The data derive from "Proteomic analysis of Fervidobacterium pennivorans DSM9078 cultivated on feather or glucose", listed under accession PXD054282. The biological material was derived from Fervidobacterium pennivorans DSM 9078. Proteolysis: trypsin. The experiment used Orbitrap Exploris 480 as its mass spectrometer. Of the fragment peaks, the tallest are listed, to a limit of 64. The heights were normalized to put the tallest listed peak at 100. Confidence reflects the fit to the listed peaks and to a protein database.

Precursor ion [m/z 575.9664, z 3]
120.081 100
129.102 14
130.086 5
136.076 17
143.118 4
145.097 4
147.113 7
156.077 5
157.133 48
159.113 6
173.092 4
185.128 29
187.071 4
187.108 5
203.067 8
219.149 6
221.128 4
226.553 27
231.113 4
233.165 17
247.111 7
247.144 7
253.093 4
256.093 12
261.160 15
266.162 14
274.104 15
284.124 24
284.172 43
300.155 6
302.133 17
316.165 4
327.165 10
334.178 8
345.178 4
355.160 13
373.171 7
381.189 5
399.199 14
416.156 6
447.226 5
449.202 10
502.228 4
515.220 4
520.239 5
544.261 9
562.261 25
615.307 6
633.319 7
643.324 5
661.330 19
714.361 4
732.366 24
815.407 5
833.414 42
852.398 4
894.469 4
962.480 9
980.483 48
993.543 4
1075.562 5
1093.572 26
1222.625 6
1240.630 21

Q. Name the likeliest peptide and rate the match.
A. {"IADSVFLFTAVYDHK": "99%"}

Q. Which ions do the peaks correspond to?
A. imm F = 120.081; y_1-H2O = 129.102; y_1-NH3 = 130.086; imm Y = 136.076; int(TA-CO) = 145.097; y_1 = 147.113; a_2 = 157.133; int(SV-CO) = 159.113; int(TA) = 173.092; b_2 = 185.128; int(AD) = 187.071; int(SV) = 187.108; int(DS) = 203.067; int(VF-CO) = 219.149; int(FL-CO) = 233.165; int(VF) = 247.144; int(DH) = 253.093; int(ADS-H2O) = 256.093; int(FL) = 261.160; y_2-H2O = 266.162; int(ADS) = 274.104; int(DSV-H2O) = 284.124; y_2 = 284.172; b_3 = 300.155; int(DSV) = 302.133; int(SVF-H2O) = 316.165; int(SVF) = 334.178; int(ADSV) = 373.171; y_3-H2O = 381.189; y_3 = 399.199; int(YDH) = 416.156; int(DSVF) = 449.202; y_4 = 562.261; b_6-H2O = 615.307; b_6 = 633.319; y_5-H2O = 643.324; y_5 = 661.330; y_6-H2O = 714.361; y_6 = 732.366; y_7-H2O = 815.407; y_7 = 833.414; y_8-H2O = 962.480; y_8 = 980.483; y_9-H2O = 1075.562; y_9 = 1093.572; y_10-H2O = 1222.625; y_10 = 1240.630